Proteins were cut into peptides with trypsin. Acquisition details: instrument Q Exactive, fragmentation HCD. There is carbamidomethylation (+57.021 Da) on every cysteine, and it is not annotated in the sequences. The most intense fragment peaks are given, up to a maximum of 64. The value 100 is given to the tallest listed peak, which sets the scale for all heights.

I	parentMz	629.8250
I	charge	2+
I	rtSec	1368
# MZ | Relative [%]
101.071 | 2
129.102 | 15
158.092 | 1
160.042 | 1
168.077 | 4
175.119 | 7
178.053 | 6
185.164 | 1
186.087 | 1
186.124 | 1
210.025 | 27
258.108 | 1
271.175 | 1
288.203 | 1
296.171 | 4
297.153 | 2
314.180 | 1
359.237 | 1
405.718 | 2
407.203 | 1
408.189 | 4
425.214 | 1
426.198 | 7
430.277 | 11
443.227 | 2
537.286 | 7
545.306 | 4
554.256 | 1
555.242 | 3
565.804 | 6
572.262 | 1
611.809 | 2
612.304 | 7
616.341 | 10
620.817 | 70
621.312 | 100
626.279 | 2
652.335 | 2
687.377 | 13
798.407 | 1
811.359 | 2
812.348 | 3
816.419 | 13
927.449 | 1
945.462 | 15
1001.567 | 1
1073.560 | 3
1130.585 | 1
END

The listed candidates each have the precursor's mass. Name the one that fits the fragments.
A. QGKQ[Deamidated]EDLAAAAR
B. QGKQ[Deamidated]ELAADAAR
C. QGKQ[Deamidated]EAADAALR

Candidate C, QGKQ[Deamidated]EAADAALR. Matching the b and y ions to the spectrum gives 12 for A, 12 for B and 16 for C.

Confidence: firm, 99%
Peak identities: 101.071 is a1+; 158.092 is a2+; 168.077 is b2-H2O+; 175.119 is y1+; 186.087 is b2+; 186.124 is GK internal; 258.108 is AAD internal; 271.175 is y2-NH3+; 288.203 is y2+; 296.171 is b3-H2O+; 297.153 is b3-NH3+; 314.180 is b3+; 359.237 is y3+; 425.214 is b4-H2O+; 426.198 is b4-NH3+; 430.277 is y4+; 443.227 is b4+; 537.286 is y10++; 545.306 is y5+; 554.256 is b5-H2O+; 555.242 is b5-NH3+; 572.262 is b5+; 616.341 is y6+; 620.817 is prec-H2O++; 621.312 is prec-NH3++; 626.279 is b6-NH3+; 687.377 is y7+; 798.407 is y8-H2O+; 811.359 is b8-H2O+; 812.348 is b8-NH3+; 816.419 is y8+; 927.449 is y9-H2O+; 945.462 is y9+; 1073.560 is y10+; 1130.585 is y11+